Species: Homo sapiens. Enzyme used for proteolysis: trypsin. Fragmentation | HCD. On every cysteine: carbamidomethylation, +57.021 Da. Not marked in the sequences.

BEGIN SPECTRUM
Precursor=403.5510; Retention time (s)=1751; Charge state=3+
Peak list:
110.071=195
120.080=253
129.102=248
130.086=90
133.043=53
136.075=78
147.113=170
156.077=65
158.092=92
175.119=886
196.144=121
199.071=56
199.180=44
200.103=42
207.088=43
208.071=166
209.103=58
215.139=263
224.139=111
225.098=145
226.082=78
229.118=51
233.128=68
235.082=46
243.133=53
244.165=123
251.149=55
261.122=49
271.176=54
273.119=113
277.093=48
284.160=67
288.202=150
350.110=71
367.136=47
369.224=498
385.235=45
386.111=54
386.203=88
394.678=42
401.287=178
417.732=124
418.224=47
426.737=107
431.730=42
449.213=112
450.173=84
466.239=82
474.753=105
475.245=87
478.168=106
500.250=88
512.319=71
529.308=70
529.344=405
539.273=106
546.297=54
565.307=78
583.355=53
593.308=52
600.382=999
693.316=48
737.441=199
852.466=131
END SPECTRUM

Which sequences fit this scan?
1. LENN(deam)HAQLLR (98%)

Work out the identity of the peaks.
y1: 175.119
y2: 288.202
y3: 401.287
y4: 529.344
y5: 600.382
y6: 737.441
y6^2+: 369.224
y7: 852.466
y7^2+: 426.737
b2: 243.133
y1-NH3: 158.092
y2-NH3: 271.176
y4-NH3: 512.319
y5-NH3: 583.355
y7-NH3^2+: 418.224
y8-NH3^2+: 475.245
y9-H2O^2+: 539.273
a2: 215.139
int AQ: 200.103
int HA: 209.103
int NN(deam)H: 367.136
immonium H: 110.071

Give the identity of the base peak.
The signal at m/z 600.382 is annotated y5: the last 5 residues (AQLLR), charge 1+.

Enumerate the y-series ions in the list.
y1, y2, y3, y4, y5, y6 and y7.

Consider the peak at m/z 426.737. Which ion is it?
The ion y7^2+ gives the peak at m/z 426.737; it corresponds to the last 7 residues (NHAQLLR), charge 2+.